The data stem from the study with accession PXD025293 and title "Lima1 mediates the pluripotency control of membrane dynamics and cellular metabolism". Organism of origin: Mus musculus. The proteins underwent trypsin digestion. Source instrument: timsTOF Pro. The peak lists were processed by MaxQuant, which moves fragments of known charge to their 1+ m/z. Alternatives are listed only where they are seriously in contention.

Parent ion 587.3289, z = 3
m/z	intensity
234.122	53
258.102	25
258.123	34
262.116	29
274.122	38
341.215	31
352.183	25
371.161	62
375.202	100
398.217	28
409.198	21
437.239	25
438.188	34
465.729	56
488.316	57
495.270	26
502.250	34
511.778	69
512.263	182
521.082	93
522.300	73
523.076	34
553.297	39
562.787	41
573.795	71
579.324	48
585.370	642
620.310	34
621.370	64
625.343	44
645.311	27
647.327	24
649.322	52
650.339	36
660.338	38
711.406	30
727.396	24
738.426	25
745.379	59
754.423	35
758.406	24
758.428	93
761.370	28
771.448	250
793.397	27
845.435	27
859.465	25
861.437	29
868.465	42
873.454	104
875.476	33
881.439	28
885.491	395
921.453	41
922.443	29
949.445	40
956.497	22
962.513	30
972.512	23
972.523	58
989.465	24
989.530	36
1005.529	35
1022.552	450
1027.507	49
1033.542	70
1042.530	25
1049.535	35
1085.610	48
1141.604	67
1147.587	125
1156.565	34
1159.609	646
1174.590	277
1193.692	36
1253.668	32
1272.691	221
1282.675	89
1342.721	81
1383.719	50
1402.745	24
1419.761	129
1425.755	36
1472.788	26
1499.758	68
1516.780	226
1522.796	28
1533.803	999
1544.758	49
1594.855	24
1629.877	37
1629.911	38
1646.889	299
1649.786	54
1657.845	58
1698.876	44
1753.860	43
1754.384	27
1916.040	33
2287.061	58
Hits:
1) LINFIHHNWPSLLR (99%)
Modified residues: none; Formula: C84H126N24O18; Monoisotopic mass: 1758.9682 Da; Precursor mass error: -1.9 ppm; Share of listed intensity explained: 61%; Cleavages seen: 11 of 13; Protein's organism: Mus musculus; Precursor neutral mass: 1758.965 Da; Peptide ends: one end was not made by the enzyme; Order taken from the database: S11-L12, L13-R14
Ion assignments:
  488.32 y4
  585.37 y5
  771.45 y6
  885.49 y7
  1022.55 y8
  511.78 y8^2+
  1159.61 y9
  1272.69 y10
  1419.76 y11
  1533.80 y12
  1646.89 y13
  341.22 b3
  738.43 b6
  989.53 b8
  495.27 b8^2+
  1472.79 b12
  754.42 y6-NH3
  868.47 y7-NH3
  1005.53 y8-NH3
  1141.60 y9-H2O
  1402.75 y11-NH3
  1516.78 y12-NH3
  758.41 y12-H2O^2+
  234.12 NF-CO internal
  262.12 NF internal
  375.20 INF internal
  398.22 FIH internal
  438.19 HNW internal
  502.25 IHHN internal
  512.26 NFIH internal